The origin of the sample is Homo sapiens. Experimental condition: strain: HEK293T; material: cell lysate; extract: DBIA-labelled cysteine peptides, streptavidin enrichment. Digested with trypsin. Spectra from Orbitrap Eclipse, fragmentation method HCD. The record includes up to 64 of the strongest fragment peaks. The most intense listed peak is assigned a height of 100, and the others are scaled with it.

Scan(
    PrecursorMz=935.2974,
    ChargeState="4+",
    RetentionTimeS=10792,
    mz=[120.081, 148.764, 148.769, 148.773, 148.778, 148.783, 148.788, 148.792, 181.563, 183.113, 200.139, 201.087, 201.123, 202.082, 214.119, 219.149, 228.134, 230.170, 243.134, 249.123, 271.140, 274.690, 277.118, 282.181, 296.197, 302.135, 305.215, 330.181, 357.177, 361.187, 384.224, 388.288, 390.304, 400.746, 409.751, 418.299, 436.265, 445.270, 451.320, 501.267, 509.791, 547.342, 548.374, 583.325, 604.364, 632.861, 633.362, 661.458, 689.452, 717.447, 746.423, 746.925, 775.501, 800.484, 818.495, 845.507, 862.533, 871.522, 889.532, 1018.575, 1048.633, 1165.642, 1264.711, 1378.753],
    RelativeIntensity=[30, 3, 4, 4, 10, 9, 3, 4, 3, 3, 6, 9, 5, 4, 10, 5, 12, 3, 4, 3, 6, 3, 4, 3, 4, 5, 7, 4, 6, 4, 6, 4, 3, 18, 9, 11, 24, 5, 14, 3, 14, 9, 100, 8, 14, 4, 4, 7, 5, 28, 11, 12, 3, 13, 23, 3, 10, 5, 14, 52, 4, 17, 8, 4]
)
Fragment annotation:
- immonium F, 120.081
- int(LS-18), 183.113
- int(NL-28), 200.139
- int(AE), 201.087
- int(LS), 201.123
- int(SN), 202.082
- int(VN), 214.119
- int(NL), 228.134
- int(LE), 243.134
- int(EF-28), 249.123
- int(NVG), 271.140
- y2^2, 274.690
- int(EF), 277.118
- int(TAE), 302.135
- whole tag, 305.215
- int(NLE), 357.177
- int(FVN), 361.187
- int(INVG), 384.224
- a1, 390.304
- b1, 418.299
- y1, 451.320
- b2, 547.342
- y2, 548.374
- b3, 604.364
- y3, 661.458
- a4, 689.452
- b4, 717.447
- y4, 775.501
- b5-18, 800.484
- b5, 818.495
- y5-17, 845.507
- y5, 862.533
- b6-18, 871.522
- b6, 889.532
- b7, 1018.575
- y7, 1048.633
- b8, 1165.642
- b9, 1264.711
- b10, 1378.753
Potential peptides:
1. (tmtpro)-IEGLTAEFVNLEFLSLINVGLISVSNLPK(tmtpro), 0.99
Elemental formula: C161[13C]14H287N35[15N]4O49 | Explained intensity: 73% | Bonds covered: 16 of 28 | Taxon: Homo sapiens | Neutral mass: 3737.160 Da | Residues the ladder does not order: L11-I22, S23-V24